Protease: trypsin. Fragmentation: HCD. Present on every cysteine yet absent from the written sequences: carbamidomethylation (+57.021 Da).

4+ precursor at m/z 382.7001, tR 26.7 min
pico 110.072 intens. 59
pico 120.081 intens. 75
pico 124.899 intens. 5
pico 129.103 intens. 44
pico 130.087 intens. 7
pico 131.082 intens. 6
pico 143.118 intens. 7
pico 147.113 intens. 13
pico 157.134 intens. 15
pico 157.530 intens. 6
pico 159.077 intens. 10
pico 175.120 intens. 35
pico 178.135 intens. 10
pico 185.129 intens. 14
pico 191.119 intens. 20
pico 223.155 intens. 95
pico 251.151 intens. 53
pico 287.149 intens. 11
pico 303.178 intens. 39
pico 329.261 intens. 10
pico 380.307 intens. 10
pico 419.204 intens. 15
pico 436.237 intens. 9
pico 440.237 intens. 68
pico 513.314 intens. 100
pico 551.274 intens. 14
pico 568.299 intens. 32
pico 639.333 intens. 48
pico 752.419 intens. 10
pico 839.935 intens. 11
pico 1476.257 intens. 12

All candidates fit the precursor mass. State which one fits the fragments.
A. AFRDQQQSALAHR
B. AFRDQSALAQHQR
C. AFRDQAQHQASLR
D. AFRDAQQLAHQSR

B fits best. Ion types: b and y; matched: 1 for A, 6 for B, 1 for C and 1 for D.

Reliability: confident, 99%
Peak assignments:
110.072: imm H
120.081: imm F
131.082: int SA-CO
157.134: int AL-CO
159.077: int SA
175.120: y(1)+
185.129: int AL
191.119: a(2)+
303.178: y(2)+
419.204: int FRD
440.237: y(3)+
551.274: y(4)-NH3+
568.299: y(4)+
639.333: y(5)+
752.419: y(6)+